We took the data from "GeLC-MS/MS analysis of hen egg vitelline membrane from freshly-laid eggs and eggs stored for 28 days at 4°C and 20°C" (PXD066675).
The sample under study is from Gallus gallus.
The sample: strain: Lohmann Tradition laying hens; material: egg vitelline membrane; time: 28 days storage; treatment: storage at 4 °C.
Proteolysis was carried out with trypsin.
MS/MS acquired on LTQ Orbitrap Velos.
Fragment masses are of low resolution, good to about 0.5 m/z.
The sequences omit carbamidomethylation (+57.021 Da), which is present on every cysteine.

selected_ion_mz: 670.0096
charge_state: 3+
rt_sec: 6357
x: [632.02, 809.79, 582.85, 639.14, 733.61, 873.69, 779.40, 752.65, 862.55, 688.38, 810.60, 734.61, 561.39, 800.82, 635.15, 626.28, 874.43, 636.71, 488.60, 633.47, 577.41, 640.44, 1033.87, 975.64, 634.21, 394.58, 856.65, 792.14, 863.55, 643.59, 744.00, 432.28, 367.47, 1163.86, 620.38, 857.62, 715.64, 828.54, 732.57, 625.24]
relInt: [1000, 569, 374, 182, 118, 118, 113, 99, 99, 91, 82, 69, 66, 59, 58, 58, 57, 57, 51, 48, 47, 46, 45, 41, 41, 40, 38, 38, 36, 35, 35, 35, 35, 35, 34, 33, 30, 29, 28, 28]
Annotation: 432.28 (y3 +KER); 561.39 (y4 +E); 733.61 (y6 +TA); 862.55 (y7 +E); 975.64 (y8 +L); 488.60 (y8^2); 1163.86 (y10 +GM); 639.14 (y11^2 +L); 688.38 (y12^2 +V); 752.65 (y13^2 +Q); 809.79 (y14^2 +N); 873.69 (y15^2 +K); 632.02 (y16^3 +F); 633.47 (b5); 732.57 (b6 +V); 828.54 (b7-NH3); 734.61 (y6 13C); 863.55 (y7 13C)
Best hit: DFKNQVLGMLETAEKER, probability 99%
PTMs: none; Elemental formula: C86H142N24O29S; Error: -1.3 ppm; Explained intensity: 66%; Backbone bonds with an ion: 12 of 16; Organism: Gallus gallus; Residues whose order the peaks leave open: G8-M9, T12-A13, K15-R17